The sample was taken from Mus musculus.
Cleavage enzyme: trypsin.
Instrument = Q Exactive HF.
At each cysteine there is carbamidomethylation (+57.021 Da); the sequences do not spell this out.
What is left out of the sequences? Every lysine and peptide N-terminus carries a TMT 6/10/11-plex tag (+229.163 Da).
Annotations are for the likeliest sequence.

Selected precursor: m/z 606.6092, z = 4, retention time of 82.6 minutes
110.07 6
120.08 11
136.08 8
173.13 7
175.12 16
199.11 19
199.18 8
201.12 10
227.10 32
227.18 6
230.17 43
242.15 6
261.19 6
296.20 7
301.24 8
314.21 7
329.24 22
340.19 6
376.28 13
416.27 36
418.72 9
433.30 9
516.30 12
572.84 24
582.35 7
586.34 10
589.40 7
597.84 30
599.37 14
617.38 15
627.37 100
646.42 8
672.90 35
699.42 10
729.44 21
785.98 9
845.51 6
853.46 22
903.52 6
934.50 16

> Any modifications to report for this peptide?
No modifications to list.

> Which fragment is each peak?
{"y1": 175.12, "y3": 589.40, "y6": 903.52, "y7++": 516.30, "y8++": 572.84, "y10++": 672.90, "y11++": 729.44, "y12++": 785.98, "b1": 329.24, "b2": 416.27, "b4": 627.37, "b6": 853.46, "a1": 301.24, "a4": 599.37, "int. LS-CO": 173.13, "int. PE-CO": 199.11, "int. LL-CO": 199.18, "int. LS": 201.12, "int. PE": 227.10, "int. LL": 227.18, "int. LQ": 242.15, "int. LLS-H2O": 296.20, "int. LLS": 314.21, "int. PEL": 340.19, "cleaved tag": 230.17}

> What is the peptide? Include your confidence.
VSPNPELLSLLQNAEGKR
Probability correct: 99%

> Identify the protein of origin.
Synaptopodin-2 (Synpo2, Q91YE8), residues 696 to 713.

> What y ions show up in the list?
y1, y3, y6, y7, y8, y10, y11 and y12.

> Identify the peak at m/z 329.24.
Ion b1 is the peak at m/z 329.24: the first residue (V), charge 1+.